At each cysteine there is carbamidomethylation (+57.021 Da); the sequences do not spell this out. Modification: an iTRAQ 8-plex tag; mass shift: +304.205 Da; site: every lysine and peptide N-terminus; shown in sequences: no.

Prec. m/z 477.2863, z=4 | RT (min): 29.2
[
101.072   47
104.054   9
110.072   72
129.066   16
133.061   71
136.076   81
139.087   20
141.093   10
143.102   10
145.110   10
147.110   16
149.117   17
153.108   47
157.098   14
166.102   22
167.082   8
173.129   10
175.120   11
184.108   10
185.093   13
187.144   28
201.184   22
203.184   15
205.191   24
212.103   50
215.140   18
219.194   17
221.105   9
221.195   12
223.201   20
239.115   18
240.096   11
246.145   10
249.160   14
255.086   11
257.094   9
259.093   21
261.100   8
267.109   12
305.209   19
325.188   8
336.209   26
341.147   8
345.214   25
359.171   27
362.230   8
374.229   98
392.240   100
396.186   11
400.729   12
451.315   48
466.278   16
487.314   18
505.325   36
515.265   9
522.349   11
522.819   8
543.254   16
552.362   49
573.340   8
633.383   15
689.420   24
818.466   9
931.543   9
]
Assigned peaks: 101.072 is Q immonium; 110.072 is H immonium; 305.209 is whole tag; 336.209 is y3-H2O²⁺; 345.214 is y3²⁺; 392.240 is b1; 400.729 is y4-H2O²⁺; 451.315 is y1; 466.278 is y5²⁺; 487.314 is b2-H2O; 505.325 is b2; 522.819 is y6²⁺; 552.362 is y2; 573.340 is y7²⁺; 633.383 is b3; 689.420 is y3; 818.466 is y4; 931.543 is y5
Interpretation: SLQQTILEHTK [high]
Molecular formula: C70[13C]14H144N22[15N]2O25
Theoretical neutral mass: 1905.1145 Da
Mass error: +0.8 ppm
Bond coverage: 10 of 10
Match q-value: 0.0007
Protein match: Annexin (A0A9E8K439)
Organism: Ctenopharyngodon idella
Observed mass: 1905.116 Da
Order taken from the database: none

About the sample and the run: Digested with trypsin. MS/MS acquired on Q Exactive.